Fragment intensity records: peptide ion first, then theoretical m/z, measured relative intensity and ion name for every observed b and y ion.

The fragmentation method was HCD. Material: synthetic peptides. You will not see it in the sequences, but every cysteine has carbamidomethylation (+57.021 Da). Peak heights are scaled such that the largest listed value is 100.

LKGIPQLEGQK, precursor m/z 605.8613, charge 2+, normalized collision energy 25
    242.19, 18 = b2
    299.21, 8 = b3
    332.19, 5 = y3
    412.29, 32 = b4
    549.32, 16 = y10++
    799.43, 100 = y7
    879.53, 3 = b8
    912.51, 3 = y8
    969.54, 47 = y9

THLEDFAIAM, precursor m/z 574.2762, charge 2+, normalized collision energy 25
    150.06, 37 = y1
    221.10, 72 = y2
    239.11, 2 = b2
    334.18, 3 = y3
    352.20, 2 = b3
    407.69, 10 = b7++
    464.23, 12 = b8++
    481.24, 2 = b4
    499.75, 4 = b9++
    596.27, 3 = b5
    743.34, 10 = b6
    796.35, 4 = y7
    814.37, 100 = b7
    909.44, 5 = y8
    927.46, 95 = b8
    998.49, 25 = b9

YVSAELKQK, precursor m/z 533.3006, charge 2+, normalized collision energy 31
    147.11, 3 = y1
    263.14, 28 = b2
    275.17, 3 = y2
    350.17, 5 = b3
    358.72, 1 = y6++
    402.23, 18 = y7++
    403.27, 5 = y3
    451.77, 10 = y8++
    516.35, 7 = y4
    550.25, 1 = b5
    645.39, 8 = y5
    716.43, 10 = y6
    803.46, 100 = y7
    902.53, 8 = y8
    919.49, 1 = b8

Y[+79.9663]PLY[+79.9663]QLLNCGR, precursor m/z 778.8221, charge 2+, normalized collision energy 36
    175.12, 100 = y1
    341.09, 28 = b2
    454.17, 57 = b3
    506.21, 66 = y4
    619.30, 50 = y5
    657.31, 29 = y10++
    732.38, 52 = y6
    860.44, 73 = y7
    1103.47, 69 = y8
    1216.55, 21 = y9

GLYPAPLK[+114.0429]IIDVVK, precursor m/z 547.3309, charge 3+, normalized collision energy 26
    147.11, 3 = y1
    171.11, 8 = b2
    246.18, 2 = y2
    334.18, 8 = b3
    345.25, 2 = y3
    460.28, 5 = y4
    464.79, 5 = y7++
    569.86, 26 = y9++
    573.36, 7 = y5
    605.38, 5 = y10++
    653.91, 100 = y11++
    686.44, 9 = y6
    712.40, 1 = b7
    735.44, 46 = y12++
    928.58, 2 = y7
    954.54, 1 = b8
    1067.62, 1 = b9
    1138.72, 4 = y9

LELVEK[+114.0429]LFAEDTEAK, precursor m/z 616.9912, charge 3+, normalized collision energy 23
    147.11, 1 = y1
    218.15, 4 = y2
    243.13, 46 = b2
    356.22, 16 = b3
    382.18, 4 = y7++
    413.74, 2 = b6++
    448.24, 3 = y4
    455.29, 8 = b4
    455.71, 11 = y8++
    470.28, 4 = b7++
    512.25, 2 = y9++
    543.81, 6 = b8++
    563.27, 8 = y5
    579.33, 5 = b9++
    584.33, 9 = b5
    633.32, 10 = y10++
    643.85, 1 = b10++
    692.31, 19 = y6
    697.84, 22 = y11++
    747.38, 32 = y12++
    763.35, 38 = y7
    803.92, 100 = y13++
    826.47, 5 = b6
    868.44, 16 = y14++
    910.42, 24 = y8
    939.55, 9 = b7
    1023.50, 5 = y9
    1086.62, 2 = b8

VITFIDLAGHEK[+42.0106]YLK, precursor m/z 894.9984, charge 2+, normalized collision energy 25
    147.11, 12 = y1
    213.16, 13 = b2
    260.20, 12 = y2
    314.21, 12 = b3
    423.26, 9 = y3
    461.28, 15 = b4
    574.36, 10 = b5
    593.37, 10 = y4
    608.32, 3 = y10++
    664.86, 11 = y11++
    683.87, 3 = b12++
    689.39, 16 = b6
    722.41, 7 = y5
    738.40, 25 = y12++
    765.40, 3 = b13++
    788.92, 100 = y13++
    802.47, 9 = b7
    821.95, 3 = b14++
    845.46, 10 = y14++
    859.47, 12 = y6
    873.51, 11 = b8
    916.49, 58 = y7
    930.53, 2 = b9
    987.53, 37 = y8
    1100.61, 20 = y9
    1196.63, 7 = b11
    1215.64, 58 = y10
    1328.72, 25 = y11
    1366.74, 12 = b12
    1475.79, 11 = y12
    1529.80, 12 = b13
    1576.84, 14 = y13
    1642.88, 10 = b14